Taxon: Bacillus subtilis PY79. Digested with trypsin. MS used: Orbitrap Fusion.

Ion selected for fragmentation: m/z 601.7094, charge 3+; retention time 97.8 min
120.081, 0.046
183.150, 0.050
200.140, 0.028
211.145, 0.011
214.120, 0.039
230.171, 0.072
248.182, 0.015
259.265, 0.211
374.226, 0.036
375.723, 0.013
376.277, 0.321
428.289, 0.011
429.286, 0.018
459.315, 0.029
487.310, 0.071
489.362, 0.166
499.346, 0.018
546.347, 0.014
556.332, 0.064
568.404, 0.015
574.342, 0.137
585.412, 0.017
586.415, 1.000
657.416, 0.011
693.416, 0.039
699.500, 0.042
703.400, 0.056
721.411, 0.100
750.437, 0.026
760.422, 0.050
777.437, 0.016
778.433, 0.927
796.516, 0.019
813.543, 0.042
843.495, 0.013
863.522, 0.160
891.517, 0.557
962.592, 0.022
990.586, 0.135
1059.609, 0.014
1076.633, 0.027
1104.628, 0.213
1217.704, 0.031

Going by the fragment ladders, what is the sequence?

A precursor at m/z 601.7094 with charge 3+ means a neutral mass of 1802.106 Da.

y series, read from the C-terminus, beginning at water plus a proton (19.018):
y1 376.277: +357.259 = K(+229.16)
y2 489.362: +113.085 = L/I
y3 586.415: +97.053 = P
y4 699.500: +113.085 = L/I
y5 813.543: +114.043 = N
MH+ exceeds the last y ion by 989.57, corresponding to a stretch that the mass alone does not identify

b series, N-terminal residue first, counted from a proton (1.007):
b2 374.226: +373.219 = possibly G + S, after taking off the terminal +229.16 (order not shown)
b3 487.310: +113.084 = L/I
b4 574.342: +87.032 = S
b5 721.411: +147.069 = F
b6 778.433: +57.022 = G
b7 891.517: +113.084 = L/I
b8 990.586: +99.069 = V
b9 1104.628: +114.042 = N
b10 1217.704: +113.076 = L/I
Whole peptide (MH+, less water) minus the last b ion: 567.40 = a stretch that the mass alone does not identify

Partial sequence: <gap 373.219>LSFGLVNLPLK[+229.1629]. L = Leu or Ile.

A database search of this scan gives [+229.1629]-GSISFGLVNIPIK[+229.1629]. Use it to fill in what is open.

373.219 = [+229.1629]-GS (calculated 373.216)
Calculated mass 1802.107 Da; observed 1802.106 Da.

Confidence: 0.99
Peak annotations: Imm-F (120.081) | internal IP-CO (183.150) | internal IP (211.145) | internal VN (214.120) | tag ion (230.171) | b2 (374.226) | y1 (376.277) | a3 (459.315) | b3 (487.310) | y2 (489.362) | a4 (546.347) | b4-H2O (556.332) | y3-H2O (568.404) | b4 (574.342) | y3 (586.415) | a5 (693.416) | y4 (699.500) | b5-H2O (703.400) | b5 (721.411) | a6 (750.437) | b6-H2O (760.422) | b6 (778.433) | y5-NH3 (796.516) | y5 (813.543) | a7 (863.522) | b7 (891.517) | a8 (962.592) | b8 (990.586) | a9 (1076.633) | b9 (1104.628) | b10 (1217.704)